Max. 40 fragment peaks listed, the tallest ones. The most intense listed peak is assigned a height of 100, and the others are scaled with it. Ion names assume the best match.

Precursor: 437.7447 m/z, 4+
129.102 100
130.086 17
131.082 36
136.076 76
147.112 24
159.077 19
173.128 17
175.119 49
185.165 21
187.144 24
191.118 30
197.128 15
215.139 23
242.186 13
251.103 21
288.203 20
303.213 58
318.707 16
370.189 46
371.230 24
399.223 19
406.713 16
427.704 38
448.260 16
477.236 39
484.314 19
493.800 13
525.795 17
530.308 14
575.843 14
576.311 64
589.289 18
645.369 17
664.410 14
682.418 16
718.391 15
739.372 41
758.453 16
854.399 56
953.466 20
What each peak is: 175.119 y1, 303.213 y2, 576.311 y5, 739.372 y6, 370.189 y6^2+, 854.399 y7, 427.704 y7^2+, 953.466 y8, 477.236 y8^2+, 242.186 b2, 371.230 b3, 484.314 b4, 682.418 b6, 131.082 internal GT-CO, 159.077 internal GT, 187.144 internal TI-CO, 197.128 internal TI-H2O, 215.139 internal TI, 136.076 immonium Y
Top hit: LKEIPTIVDYGTDKR - 99%
Mods: none
Monoisotopic mass: 1746.9516 Da
Matched intensity: 60%
Measured neutral mass: 1746.950 Da

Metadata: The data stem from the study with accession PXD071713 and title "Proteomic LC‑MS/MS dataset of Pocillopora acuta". The biological material was derived from Pocillopora acuta. Sample conditions: material: whole larvae (pool of 10); time: stage 4 settler. Digestion: trypsin. Acquisition: HCD on Q Exactive HF.